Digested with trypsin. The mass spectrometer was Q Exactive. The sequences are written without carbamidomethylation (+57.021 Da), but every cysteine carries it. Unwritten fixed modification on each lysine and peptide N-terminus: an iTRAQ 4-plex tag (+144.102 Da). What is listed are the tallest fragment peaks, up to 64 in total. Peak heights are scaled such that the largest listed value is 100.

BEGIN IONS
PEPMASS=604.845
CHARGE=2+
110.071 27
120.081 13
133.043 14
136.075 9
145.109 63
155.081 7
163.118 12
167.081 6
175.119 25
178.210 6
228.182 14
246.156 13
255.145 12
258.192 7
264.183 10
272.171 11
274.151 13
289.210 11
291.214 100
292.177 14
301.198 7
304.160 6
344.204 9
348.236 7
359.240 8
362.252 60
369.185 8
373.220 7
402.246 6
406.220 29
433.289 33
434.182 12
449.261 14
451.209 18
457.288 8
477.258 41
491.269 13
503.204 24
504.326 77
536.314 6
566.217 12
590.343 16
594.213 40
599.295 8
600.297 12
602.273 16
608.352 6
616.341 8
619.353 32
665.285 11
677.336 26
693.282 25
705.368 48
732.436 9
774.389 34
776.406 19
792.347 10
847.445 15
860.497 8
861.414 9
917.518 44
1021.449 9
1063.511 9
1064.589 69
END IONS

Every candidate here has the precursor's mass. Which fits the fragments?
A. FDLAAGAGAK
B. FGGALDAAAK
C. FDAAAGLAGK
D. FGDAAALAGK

B, i.e. FGGALDAAAK.

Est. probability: 99%
Assigned peaks:
y1+	291.214
y4+	504.326
tag ion	145.109
y2+	362.252
b6+	705.368
y9+	917.518
b4+	477.258
y3+	433.289
y5+	619.353
b3+	406.220
b7+	776.406
b5+	590.343
b8+	847.445
b1+	292.177
a4+	449.261
imm F	120.081
a1+	264.183
y6+	732.436
y8+	860.497